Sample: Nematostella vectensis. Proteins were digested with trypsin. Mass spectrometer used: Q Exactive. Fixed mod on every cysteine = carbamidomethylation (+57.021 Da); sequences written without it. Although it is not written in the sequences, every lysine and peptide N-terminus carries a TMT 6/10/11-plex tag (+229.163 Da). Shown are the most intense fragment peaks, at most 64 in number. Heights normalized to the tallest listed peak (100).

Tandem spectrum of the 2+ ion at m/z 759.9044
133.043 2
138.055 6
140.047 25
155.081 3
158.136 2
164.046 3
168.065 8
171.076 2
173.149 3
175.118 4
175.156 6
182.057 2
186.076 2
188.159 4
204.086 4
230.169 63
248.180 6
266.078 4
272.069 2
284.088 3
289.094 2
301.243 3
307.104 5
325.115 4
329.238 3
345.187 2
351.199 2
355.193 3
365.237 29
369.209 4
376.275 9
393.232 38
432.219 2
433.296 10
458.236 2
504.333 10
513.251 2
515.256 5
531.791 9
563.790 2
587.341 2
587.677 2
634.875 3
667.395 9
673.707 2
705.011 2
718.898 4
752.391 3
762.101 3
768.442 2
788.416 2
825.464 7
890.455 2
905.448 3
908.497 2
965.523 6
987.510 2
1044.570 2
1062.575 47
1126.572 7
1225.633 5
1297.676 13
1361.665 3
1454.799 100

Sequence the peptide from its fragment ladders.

Given a precursor m/z of 759.9044 and a charge of 2+, the neutral mass equals 1517.794 Da.

y ladder, read from the C-terminal end, beginning with water plus a proton (19.018):
y1 376.275: +357.257 = K(+229.16)
y2 433.296: +57.021 = G
y3 504.333: +71.037 = A
y4 667.395: +163.062 = Y
y5 768.442: +101.047 = T
y6 825.464: +57.022 = G
y ion 1126.572: +301.108 = possibly D + W
Gap from the last y ion to MH+: 392.23 = Y with the terminal +229.16

Reading, N- to C-terminus: Y(301.108 Da)GTYAGK (unresolved stretches are given as masses).

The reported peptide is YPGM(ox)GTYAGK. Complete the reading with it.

Gap 301.108 -> PGM(ox) (301.110)
Peptide mass: 1517.795 Da (calculated).

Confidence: 99%
Ion assignments: tag ion = 230.17; a1 = 365.24; y1 = 376.28; b1 = 393.23; y2 = 433.30; y3 = 504.33; y9-CH4SO²⁺ = 531.79; y9²⁺ = 563.79; y4 = 667.40; y5 = 768.44; b6-CH4SO = 788.42; y6 = 825.46; y7-CH4SO = 908.50; y8-CH4SO = 965.52; y9-CH4SO = 1062.58; y9 = 1126.57